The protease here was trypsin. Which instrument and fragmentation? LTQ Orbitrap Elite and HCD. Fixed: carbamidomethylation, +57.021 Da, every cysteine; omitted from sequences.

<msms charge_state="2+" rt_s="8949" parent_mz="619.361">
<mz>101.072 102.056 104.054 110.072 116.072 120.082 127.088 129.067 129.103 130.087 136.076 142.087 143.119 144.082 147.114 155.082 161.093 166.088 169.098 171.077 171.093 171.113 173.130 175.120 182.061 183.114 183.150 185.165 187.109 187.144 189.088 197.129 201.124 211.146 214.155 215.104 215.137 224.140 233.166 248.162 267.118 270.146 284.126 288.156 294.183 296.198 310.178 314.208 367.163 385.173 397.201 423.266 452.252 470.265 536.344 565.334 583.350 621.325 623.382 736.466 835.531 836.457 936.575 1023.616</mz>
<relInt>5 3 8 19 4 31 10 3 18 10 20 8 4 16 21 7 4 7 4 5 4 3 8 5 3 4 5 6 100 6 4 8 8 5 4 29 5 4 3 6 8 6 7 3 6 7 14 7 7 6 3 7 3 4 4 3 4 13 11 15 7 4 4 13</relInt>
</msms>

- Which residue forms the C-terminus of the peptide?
  K, that is, lysine.

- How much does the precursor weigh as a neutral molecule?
  Neutral mass = 2 × (m/z − 1.00728) = 1236.707 Da.

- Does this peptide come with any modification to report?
  No, none.

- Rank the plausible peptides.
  {"DVSTVLSLLYK": 0.99}

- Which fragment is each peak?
  147.114 = y1, 310.178 = y2, 423.266 = y3, 536.344 = y4, 623.382 = y5, 736.466 = y6, 835.531 = y7, 936.575 = y8, 1023.616 = y9, 215.104 = b2, 129.103 = y1-H2O, 130.087 = y1-NH3, 284.126 = b3-H2O, 385.173 = b4-H2O, 187.109 = a2, 161.093 = internal ST-CO, 171.077 = internal ST-H2O, 173.130 = internal TV-CO, 183.114 = internal TV-H2O, 189.088 = internal ST, 201.124 = internal TV, 270.146 = internal VST-H2O, 288.156 = internal VST, 296.198 = internal TVL-H2O, 314.208 = internal TVL, 136.076 = Y immonium